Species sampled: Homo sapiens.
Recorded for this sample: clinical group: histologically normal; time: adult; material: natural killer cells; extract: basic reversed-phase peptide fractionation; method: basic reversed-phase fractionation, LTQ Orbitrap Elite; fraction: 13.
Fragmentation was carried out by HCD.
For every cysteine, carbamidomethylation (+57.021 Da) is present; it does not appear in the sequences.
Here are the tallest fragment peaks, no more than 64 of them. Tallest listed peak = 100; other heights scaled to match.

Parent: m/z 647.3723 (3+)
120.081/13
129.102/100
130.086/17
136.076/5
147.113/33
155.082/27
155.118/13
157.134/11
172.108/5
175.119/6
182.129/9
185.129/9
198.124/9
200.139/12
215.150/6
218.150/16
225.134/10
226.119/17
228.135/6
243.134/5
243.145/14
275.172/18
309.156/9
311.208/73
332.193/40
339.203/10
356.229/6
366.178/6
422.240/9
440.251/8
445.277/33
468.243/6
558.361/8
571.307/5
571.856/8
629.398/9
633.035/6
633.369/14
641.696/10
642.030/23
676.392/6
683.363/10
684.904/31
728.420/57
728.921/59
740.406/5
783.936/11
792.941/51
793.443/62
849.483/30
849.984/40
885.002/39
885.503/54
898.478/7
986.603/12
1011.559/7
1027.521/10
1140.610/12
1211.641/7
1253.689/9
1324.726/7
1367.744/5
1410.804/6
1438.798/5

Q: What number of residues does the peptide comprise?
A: It contains 18 residues.

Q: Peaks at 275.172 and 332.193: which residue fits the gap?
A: The spacing comes out at 57.021. That corresponds to glycine (G), residue mass 57.021.

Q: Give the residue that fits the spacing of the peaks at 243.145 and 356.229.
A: Observed difference: 113.084. Matching residue: leucine or isoleucine (L/I). Residue mass: 113.084.

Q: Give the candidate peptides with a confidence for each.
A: [Carbamyl]-KALESPERPFLAILGGAK - 99%

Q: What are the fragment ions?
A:
120.08,F immonium
129.10,y1-H2O
130.09,y1-NH3
147.11,y1
157.13,AL-CO internal
172.11,b1
185.13,AL internal
200.14,y2-H2O
215.15,a2
218.15,y2
225.13,b2-H2O
226.12,b2-NH3
228.14,LGG internal
243.13,LE internal
243.15,b2
275.17,y3
332.19,y4
339.20,b3-NH3
356.23,b3
445.28,y5
468.24,b4-NH3
558.36,y6
571.86,y11(2+)
629.40,y7
641.70,prec-NH3(3+)
642.03,prec-NH3(3+) iso1
676.39,y13-NH3(2+)
683.36,b12-NH3(2+)
684.90,y13(2+)
728.42,y14(2+)
728.92,y14(2+) iso1
740.41,PERPFL internal
783.94,y15-H2O(2+)
792.94,y15(2+)
793.44,y15(2+) iso1
849.48,y16(2+)
849.98,y16(2+) iso1
885.00,y17(2+)
885.50,y17(2+) iso1
986.60,y10
1438.80,y14-NH3

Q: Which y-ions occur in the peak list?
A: y1, y2, y3, y4, y5, y6, y7, y10, y11, y13, y14, y15, y16 and y17.